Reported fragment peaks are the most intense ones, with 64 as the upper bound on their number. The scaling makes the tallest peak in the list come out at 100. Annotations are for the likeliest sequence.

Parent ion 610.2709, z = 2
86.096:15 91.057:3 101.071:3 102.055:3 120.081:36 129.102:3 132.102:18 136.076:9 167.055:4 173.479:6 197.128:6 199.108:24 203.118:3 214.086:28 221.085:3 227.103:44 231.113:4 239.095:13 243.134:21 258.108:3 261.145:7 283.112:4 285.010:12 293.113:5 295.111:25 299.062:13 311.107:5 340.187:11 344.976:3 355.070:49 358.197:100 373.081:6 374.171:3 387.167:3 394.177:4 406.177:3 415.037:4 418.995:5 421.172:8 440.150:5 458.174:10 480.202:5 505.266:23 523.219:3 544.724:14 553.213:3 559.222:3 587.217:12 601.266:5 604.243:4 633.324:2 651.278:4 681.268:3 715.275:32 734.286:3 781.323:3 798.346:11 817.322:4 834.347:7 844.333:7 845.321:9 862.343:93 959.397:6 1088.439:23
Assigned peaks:
imm. L/I	86.096
imm. Q	101.071
imm. E	102.055
imm. F	120.081
y1	132.102
imm. Y	136.076
internal PE-CO	199.108
internal PE	227.103
b2-CH4SO	231.113
y2-H2O	243.134
internal EQ	258.108
y2	261.145
internal M[Oxidation]Y-CO	283.112
internal YE	293.113
b2	295.111
internal M[Oxidation]Y	311.107
y3-H2O	340.187
y3	358.197
internal FPE	374.171
b3-CH4SO	394.177
internal YEQ	421.172
internal M[Oxidation]YE	440.150
b3	458.174
y4	505.266
b4-CH4SO	523.219
a4	559.222
b4	587.217
parent-H2O^2	601.266
y5	633.324
b5-CH4SO	651.278
b5	715.275
b6-CH4SO	798.346
a6	834.347
b6-H2O	844.333
b6-NH3	845.321
b6	862.343
b7	959.397
b8	1088.439
Assignment: FM[Oxidation]YEQFPEL (prob. 99%)
Modified residues: oxidation on M2
Calculated monoisotopic mass: 1218.5267 Da
Matched intensity: 74%
Bonds covered: 7 of 8
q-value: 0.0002
Protein match: Clathrin interactor 1 (CLINT1, Q14677)
Protein positions: 52-60
Taxon: Homo sapiens
Measured neutral mass: 1218.527 Da

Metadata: The sample was prepared from Homo sapiens. Recorded for this sample: run type: fraction series; strain: SK-N-MC expressing HLA-A*02:01; material: cells; health: Ewing sarcoma; treatment: interferon gamma; dose: 100 IU/mL; time: 24 h; extract: HLA class I peptides (bb7.2 immunoprecipitation); fraction: 1. A protease was not used on the sample before the peptides were measured. For these measurements the instrument was Orbitrap Fusion and fragmentation was done by HCD.